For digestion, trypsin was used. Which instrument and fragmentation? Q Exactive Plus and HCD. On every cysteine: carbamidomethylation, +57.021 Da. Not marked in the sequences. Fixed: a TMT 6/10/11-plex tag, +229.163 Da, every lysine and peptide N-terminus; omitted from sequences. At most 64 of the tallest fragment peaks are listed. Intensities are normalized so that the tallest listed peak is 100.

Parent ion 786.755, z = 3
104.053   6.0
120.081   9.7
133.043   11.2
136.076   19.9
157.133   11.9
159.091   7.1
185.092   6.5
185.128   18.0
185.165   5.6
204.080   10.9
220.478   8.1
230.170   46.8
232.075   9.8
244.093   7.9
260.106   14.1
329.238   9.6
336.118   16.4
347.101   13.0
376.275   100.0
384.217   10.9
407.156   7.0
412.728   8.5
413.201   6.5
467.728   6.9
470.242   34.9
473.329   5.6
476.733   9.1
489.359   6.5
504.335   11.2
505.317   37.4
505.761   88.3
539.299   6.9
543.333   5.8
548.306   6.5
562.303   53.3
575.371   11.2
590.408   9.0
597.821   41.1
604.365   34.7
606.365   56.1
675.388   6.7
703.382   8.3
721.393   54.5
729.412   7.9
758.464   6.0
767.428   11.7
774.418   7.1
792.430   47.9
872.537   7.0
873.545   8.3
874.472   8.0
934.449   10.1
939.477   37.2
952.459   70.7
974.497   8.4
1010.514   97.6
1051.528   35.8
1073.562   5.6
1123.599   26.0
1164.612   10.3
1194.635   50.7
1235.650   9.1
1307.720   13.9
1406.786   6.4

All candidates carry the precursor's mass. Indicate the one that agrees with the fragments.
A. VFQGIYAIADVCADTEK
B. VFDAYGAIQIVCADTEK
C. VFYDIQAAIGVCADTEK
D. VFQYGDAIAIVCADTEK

D
Tally of matched b and y ions: 12 for A, 14 for B, 11 for C and 19 for D.

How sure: 0.99
Assignments:
- Imm-F, 120.081
- Imm-C(cam), 133.043
- Imm-Y, 136.076
- internal-AI-CO, 157.133
- internal-AI, 185.128
- internal-CA-CO, 204.080
- tag ion, 230.170
- internal-CA, 232.075
- internal-GDA, 244.093
- internal-VC, 260.106
- b(1), 329.238
- internal-YGD, 336.118
- internal-CAD, 347.101
- y(1), 376.275
- internal-YGDA, 407.156
- y(6)-H2O++, 467.728
- y(6)++, 476.733
- y(2), 505.317
- b(3), 604.365
- y(3), 606.365
- y(4)-H2O, 703.382
- y(4), 721.393
- b(4), 767.428
- y(5)-H2O, 774.418
- y(5), 792.430
- y(6)-H2O, 934.449
- b(6), 939.477
- y(6), 952.459
- b(7), 1010.514
- y(7), 1051.528
- b(8), 1123.599
- y(8), 1164.612
- b(9), 1194.635
- y(9), 1235.650
- b(10), 1307.720
- b(11), 1406.786